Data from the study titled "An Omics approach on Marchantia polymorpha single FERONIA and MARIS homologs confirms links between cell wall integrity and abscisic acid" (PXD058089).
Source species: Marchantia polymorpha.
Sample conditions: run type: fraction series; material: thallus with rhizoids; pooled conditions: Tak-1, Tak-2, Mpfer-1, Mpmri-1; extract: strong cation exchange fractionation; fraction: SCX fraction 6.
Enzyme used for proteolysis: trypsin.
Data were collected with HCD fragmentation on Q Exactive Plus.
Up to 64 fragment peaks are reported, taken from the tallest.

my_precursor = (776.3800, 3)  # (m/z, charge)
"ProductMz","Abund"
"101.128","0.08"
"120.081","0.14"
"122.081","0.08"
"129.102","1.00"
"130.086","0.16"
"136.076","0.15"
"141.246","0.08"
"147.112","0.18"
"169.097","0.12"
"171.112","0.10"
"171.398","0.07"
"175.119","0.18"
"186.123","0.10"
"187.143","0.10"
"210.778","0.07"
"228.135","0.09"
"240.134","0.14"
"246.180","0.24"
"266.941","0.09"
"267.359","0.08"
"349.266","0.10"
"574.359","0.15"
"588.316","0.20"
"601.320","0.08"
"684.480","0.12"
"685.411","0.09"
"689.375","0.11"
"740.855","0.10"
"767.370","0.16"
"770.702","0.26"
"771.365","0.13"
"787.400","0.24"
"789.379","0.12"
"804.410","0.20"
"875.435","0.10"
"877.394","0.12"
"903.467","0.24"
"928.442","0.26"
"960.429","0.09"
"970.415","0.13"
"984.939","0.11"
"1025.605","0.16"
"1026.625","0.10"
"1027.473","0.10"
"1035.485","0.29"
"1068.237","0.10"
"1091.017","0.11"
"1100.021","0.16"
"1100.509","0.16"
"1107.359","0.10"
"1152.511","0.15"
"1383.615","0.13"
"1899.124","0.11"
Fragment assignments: 147.112: y1 +K, 246.180: y2 +V, 574.359: y5 +SQI, 689.375: y6 +D, 804.410: y7 +D, 903.467: y8 +V, 588.316: y11++ +SGK, 928.442: y17++, 1035.485: y19++ +DV, 1100.021: y20++ +E, 1152.511: b10, 877.394: b16++, 984.939: b18++ +SQ, 1091.017: b20++ +IV, 129.102: y1-H2O, 130.086: y1-NH3, 240.134: b2-H2O, 771.365: b7-H2O, 770.702: prec-NH3+++, 186.123: internal-GK, 120.081: F immonium
Candidates, best first:
#1 KEDVSTETFDSGKVDDSQIVK (confidence 0.99)
Modifications: none; Calculated mass: 2326.1176 Da; Matched intensity: 56%; Cleavages seen: 11 of 20; Measured neutral mass: 2326.118 Da; Stretches of unproven order: D3-V4, S5-D10, S11-K13, S17-Q18